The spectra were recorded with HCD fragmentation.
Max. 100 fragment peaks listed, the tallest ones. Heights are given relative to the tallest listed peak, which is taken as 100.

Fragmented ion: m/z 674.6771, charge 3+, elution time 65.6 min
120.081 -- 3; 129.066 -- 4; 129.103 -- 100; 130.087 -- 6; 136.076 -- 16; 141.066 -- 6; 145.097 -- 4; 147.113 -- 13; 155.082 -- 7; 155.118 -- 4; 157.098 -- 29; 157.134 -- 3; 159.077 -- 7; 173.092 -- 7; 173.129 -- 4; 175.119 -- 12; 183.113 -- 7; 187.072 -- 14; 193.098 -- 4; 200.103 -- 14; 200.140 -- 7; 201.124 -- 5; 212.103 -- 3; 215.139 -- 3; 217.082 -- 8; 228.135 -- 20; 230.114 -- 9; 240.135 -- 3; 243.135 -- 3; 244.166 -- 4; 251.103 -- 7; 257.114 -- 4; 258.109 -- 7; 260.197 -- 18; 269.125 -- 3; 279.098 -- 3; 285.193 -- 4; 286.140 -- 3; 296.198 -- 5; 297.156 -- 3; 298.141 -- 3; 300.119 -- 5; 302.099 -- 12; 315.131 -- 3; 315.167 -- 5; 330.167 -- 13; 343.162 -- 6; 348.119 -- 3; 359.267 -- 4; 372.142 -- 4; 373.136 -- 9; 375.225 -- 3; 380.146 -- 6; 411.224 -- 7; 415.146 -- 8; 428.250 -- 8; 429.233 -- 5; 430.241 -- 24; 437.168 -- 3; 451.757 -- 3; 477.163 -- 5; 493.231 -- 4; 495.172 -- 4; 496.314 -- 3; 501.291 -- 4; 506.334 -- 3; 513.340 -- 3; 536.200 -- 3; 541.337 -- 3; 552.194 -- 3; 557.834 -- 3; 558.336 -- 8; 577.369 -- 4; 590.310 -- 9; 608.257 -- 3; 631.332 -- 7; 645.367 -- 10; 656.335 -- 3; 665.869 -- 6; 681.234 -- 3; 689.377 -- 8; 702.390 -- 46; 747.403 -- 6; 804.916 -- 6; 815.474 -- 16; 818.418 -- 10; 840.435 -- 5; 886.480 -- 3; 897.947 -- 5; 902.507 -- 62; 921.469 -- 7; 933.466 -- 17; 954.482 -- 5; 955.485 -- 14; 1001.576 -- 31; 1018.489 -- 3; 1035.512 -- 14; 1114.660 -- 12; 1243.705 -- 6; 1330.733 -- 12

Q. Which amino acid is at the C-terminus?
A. R (arginine).

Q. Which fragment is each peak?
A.
y1+ +R 175.119
y4+ +PSA 430.241
y5+ +K 558.336
y6+ +S 645.367
y7+ +G 702.390
y8+ +I 815.474
y9+ +S 902.507
y9++ 451.757
y10+ +V 1001.576
y10++ 501.291
y11+ +L 1114.660
y11++ 557.834
y12+ +E 1243.705
y13+ +S 1330.733
y13++ 665.869
y14++ +Y 747.403
y15++ +D 804.916
y16++ +A 840.435
y17++ +D 897.947
y18++ +A 933.466
b2+ +GV 157.098
b3+ +A 228.135
b4+ +D 343.162
a2+ 129.103
a3+ 200.140
a4+ 315.167
internal SA-H2O 141.066
internal SA 159.077
internal SI-CO 173.129
internal SI-H2O 183.113
internal AD 187.072
internal SI 201.124
internal EL-CO 215.139
internal SE 217.082
internal EL 243.135
internal YS 251.103
internal ADA 258.109
internal DY 279.098
internal VAD 286.140
internal DAD 302.099
internal SEL 330.167
internal ADAD 373.136
internal YSE 380.146
internal SELV 429.233
internal ADYS 437.168
internal YSEL 493.231
internal DYSE 495.172
imm. Y 136.076

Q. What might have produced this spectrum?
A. GVADADYSELVSIGSKPSAR
Reliability: almost certain